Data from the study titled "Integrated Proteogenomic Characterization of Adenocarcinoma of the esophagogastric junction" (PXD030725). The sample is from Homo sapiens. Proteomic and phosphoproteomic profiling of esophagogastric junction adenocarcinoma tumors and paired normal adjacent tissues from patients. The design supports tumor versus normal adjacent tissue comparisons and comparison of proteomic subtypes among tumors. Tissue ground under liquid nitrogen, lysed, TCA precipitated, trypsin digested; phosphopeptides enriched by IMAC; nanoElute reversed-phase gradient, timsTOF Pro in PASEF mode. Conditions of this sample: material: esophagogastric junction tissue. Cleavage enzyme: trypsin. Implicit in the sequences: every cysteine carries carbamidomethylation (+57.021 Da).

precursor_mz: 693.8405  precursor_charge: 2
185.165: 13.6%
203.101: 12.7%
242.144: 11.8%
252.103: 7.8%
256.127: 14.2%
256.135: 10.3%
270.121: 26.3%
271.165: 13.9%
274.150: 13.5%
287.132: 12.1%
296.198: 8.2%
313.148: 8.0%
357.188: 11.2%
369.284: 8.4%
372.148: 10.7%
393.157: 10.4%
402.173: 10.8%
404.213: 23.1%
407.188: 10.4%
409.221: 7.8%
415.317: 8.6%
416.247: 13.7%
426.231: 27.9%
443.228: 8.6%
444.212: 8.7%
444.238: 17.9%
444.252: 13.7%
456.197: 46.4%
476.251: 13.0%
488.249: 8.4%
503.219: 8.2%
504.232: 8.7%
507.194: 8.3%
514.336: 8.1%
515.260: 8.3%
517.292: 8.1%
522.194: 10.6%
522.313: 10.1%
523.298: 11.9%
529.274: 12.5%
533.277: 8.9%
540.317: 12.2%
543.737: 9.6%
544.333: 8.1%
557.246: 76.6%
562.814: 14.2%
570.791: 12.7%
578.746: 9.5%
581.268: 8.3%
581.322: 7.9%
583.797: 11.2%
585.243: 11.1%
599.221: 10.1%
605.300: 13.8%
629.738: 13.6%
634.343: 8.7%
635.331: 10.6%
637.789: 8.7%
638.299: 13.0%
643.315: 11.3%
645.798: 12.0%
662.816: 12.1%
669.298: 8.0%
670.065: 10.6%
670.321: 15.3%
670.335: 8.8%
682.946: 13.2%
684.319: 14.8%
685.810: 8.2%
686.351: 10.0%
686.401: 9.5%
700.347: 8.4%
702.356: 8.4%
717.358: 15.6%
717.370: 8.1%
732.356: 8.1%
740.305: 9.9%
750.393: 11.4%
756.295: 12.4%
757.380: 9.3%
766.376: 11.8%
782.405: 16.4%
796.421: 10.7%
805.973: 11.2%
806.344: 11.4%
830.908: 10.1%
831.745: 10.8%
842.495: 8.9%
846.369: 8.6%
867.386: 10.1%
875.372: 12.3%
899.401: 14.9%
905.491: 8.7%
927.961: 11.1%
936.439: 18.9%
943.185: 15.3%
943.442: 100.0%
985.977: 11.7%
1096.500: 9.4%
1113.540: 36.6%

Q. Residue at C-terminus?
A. Histidine, symbol H.

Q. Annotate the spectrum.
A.
270.121 → y3
456.197 → y4
557.246 → y5
670.335 → y6
943.442 → y8
1113.540 → y10
643.315 → y12^2
203.101 → b2
444.252 → b5
717.358 → b7
583.797 → y11-H2O^2
256.127 → b3-H2O
313.148 → b4-H2O
426.231 → b5-H2O
416.247 → a5
402.173 → internal TWGG
488.249 → internal CLLT

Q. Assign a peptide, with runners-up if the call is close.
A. TTAGLCLLTWGGH [0.99]

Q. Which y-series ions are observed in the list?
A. y3, y4, y5, y6, y8, y10 and y12.

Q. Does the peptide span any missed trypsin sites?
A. None present.

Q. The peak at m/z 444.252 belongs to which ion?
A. The signal at m/z 444.252 is annotated b5: the first 5 residues (TTAGL), charge 1+.

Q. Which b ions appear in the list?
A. b2, b5 and b7.